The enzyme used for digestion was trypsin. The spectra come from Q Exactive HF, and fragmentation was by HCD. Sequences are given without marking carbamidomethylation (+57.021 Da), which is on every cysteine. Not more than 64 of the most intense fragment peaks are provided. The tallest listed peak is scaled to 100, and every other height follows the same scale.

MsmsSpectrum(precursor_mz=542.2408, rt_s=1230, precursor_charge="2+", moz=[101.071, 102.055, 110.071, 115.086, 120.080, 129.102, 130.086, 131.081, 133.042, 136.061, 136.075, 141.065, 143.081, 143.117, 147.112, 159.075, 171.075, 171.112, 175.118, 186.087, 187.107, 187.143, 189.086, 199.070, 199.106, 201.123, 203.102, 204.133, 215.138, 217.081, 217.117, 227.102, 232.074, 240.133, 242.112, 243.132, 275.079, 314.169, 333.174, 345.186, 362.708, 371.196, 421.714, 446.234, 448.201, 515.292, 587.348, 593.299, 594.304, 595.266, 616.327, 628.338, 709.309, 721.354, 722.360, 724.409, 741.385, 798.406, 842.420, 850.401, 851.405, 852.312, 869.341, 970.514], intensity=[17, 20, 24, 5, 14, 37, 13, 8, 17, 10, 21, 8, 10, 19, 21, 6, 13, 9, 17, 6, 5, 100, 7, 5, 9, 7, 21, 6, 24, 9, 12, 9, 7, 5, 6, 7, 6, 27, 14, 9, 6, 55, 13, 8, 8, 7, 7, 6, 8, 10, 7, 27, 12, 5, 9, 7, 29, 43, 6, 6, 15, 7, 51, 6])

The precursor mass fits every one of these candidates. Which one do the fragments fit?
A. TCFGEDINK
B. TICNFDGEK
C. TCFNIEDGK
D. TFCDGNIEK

Answer: B, TICNFDGEK. Matching the b and y ions to the spectrum gives 1 for A, 7 for B, 3 for C and 1 for D.

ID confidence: confident
Annotated peaks:
  102.06 imm. E
  120.08 imm. F
  129.10 y1-18
  130.09 y1-17
  133.04 imm. C(cam)
  147.11 y1
  187.14 a2
  215.14 b2
  333.17 y3
  448.20 y4
  595.27 y5
  709.31 y6
  852.31 y7-17
  869.34 y7